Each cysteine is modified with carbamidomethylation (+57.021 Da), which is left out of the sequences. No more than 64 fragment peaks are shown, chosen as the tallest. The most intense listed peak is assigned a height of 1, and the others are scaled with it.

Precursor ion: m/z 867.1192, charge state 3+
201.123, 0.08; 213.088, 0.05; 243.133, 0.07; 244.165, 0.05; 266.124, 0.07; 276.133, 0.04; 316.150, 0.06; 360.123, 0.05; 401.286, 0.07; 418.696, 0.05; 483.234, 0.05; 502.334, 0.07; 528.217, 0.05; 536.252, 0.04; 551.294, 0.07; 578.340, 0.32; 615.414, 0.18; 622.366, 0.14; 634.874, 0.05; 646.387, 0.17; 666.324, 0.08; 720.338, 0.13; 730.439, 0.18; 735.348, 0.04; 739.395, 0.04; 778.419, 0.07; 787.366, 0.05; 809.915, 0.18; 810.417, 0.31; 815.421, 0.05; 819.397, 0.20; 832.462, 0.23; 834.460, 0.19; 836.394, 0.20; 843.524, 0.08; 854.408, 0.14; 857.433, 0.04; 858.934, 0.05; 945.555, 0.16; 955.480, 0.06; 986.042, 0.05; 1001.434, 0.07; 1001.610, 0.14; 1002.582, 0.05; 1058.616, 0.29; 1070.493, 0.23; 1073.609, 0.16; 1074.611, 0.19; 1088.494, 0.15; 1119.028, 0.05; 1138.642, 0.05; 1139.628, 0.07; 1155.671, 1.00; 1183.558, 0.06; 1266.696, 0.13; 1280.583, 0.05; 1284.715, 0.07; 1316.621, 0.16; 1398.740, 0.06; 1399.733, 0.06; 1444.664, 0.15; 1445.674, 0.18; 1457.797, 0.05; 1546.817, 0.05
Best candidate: HQLATDSTFSLDQPGGTLDLTLIR (prob. 99%)
Monoisotopic mass: 2598.3289 Da | Precursor error: +2.6 ppm | Share of listed intensity explained: 59% | Bonds covered: 15 of 23 | From protein: Transcription intermediary factor 1-beta (TRIM28, Q13263) | Position in protein: 721-744 | Organism: Homo sapiens | Observed mass: 2598.336 Da | Order not shown by the fragments: H1-Q2, L3-T5, S7-T8, F9-S10, G16-T17, L22-R24
Ion assignments: 1155.67 -> y11, 578.34 -> y11(2+), 1058.62 -> y10, 1070.49 -> b10-H2O, 819.40 -> b16-H2O(2+), 836.39 -> b8-H2O, 1445.67 -> b13 iso1, 730.44 -> y6, 615.41 -> y5, 1316.62 -> b12, 1088.49 -> b10, 1444.66 -> b13, 1001.61 -> y9, 854.41 -> b8, 1266.70 -> y12-NH3, 201.12 -> int(SL), 666.32 -> b6, 843.52 -> y7, 502.33 -> y4, 551.29 -> b5, 266.12 -> b2, 401.29 -> y3, 1183.56 -> b11-H2O, 316.15 -> int(SLD), 1399.73 -> y13 iso1, 1398.74 -> y13, 1138.64 -> y11-NH3, 418.70 -> b8-H2O(2+), 735.35 -> b7-H2O

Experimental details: The biological source of the sample is Homo sapiens. Sample conditions: strain: LoVo. MS2 fragmentation method: HCD.